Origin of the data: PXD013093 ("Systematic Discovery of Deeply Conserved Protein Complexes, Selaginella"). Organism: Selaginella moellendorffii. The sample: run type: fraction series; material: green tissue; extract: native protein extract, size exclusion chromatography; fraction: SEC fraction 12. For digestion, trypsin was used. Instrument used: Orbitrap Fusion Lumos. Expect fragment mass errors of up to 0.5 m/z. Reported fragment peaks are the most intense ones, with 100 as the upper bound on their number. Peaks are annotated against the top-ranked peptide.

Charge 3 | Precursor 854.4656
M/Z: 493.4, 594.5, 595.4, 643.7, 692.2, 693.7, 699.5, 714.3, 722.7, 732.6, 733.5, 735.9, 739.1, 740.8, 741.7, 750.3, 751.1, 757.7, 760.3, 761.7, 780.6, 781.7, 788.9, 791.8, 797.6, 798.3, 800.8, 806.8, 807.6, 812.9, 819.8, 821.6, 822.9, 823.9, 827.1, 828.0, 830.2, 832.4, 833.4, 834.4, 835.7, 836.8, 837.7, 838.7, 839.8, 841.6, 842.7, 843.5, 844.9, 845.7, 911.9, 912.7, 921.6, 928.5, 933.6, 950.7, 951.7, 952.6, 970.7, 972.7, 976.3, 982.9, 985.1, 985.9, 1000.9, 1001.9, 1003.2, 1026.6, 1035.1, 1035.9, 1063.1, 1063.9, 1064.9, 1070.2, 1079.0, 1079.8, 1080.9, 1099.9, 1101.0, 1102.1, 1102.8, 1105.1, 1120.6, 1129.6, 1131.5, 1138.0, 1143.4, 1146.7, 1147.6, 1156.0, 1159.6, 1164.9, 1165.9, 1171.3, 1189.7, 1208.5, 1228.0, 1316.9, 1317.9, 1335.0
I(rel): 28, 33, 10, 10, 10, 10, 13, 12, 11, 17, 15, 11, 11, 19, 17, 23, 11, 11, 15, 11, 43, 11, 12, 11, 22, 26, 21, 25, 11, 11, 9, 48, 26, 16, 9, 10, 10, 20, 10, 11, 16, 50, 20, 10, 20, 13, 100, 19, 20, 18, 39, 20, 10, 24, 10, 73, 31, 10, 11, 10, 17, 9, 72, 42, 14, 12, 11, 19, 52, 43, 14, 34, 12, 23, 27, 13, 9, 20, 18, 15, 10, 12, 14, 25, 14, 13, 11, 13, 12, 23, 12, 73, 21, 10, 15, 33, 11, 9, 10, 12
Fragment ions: 493.4 y5; 594.5 y6 +T; 821.6 y8 +NI; 950.7 y9 +E; 1063.9 y10 +L; 842.7 b7; 1099.9 b10 +SAV; 750.3 b14²⁺; 806.8 b15²⁺ +L; 1035.1 b19²⁺; 1079.0 b20²⁺ +S; 1129.6 b21²⁺ +T; 1208.5 b23²⁺ +AS; 933.6 y9-NH3; 1146.7 y11-H2O; 912.7 b8-NH3; 1164.9 b22²⁺ or y11; 595.4 y6 iso1; 951.7 y9 iso1; 1064.9 y10 iso1
Assignment: KPIQDFISAVQGLTLENITSTASK [99%]
Mods: none | Elemental formula: C113H189N29O38 | Calculated mass: 2560.3748 Da | Bond coverage: 10 of 23 | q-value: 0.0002 | Neutral mass: 2560.375 Da | Residues whose order the peaks leave open: K1-I7, S8-V10, Q11-T14, N17-I18, A22-S23